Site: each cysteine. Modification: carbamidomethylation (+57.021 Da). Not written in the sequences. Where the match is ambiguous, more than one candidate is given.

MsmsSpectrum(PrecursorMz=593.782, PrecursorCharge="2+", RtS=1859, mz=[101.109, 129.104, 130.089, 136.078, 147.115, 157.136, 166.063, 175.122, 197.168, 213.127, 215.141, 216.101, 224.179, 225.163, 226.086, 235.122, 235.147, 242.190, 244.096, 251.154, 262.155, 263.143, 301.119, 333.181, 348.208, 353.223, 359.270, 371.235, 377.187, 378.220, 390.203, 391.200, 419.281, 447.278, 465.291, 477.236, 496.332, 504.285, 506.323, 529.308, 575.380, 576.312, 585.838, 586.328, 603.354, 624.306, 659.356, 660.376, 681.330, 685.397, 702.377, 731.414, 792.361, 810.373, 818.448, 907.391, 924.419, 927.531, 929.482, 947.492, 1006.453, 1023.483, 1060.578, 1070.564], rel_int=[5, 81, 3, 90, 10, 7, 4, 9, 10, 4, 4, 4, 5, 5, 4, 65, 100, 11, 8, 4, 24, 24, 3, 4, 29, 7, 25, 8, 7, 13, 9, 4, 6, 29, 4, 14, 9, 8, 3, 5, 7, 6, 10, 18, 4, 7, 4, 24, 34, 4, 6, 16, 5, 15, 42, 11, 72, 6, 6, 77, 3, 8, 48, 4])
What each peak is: y1 +K (147.115), y3 +GE (333.181), y4 +G (390.203), y5 +S (477.236), y6 +F (624.306), y7 +G (681.330), y8 +E (810.373), y9 +N (924.419), y10 +V (1023.483), b2 +YV (263.143), b3 +N (377.187), y1-H2O (129.104), y1-NH3 (130.089), y8-H2O (792.361), y9-NH3 (907.391), y10-NH3 (1006.453), a2 (235.147), GGE-H2O internal (226.086), GGE internal (244.096), NEG internal (301.119), imm(K) (101.109), imm(Y) (136.078)
Sequence: YVNEGFSGGEK - 99%
Theoretical neutral mass: 1185.5302 Da; Explained intensity: 47%; Backbone bonds with an ion: 9 of 10; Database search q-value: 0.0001; Protein's organism: Brochothrix thermosphacta; Residues the ladder does not order: G9-E10

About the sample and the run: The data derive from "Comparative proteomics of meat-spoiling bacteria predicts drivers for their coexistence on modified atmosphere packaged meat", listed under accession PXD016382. The sample: material: bacterial cells; medium: meat simulation medium; time: exponential growth phase. Enzyme used for proteolysis: trypsin. Acquisition: HCD on Q Exactive HF-X.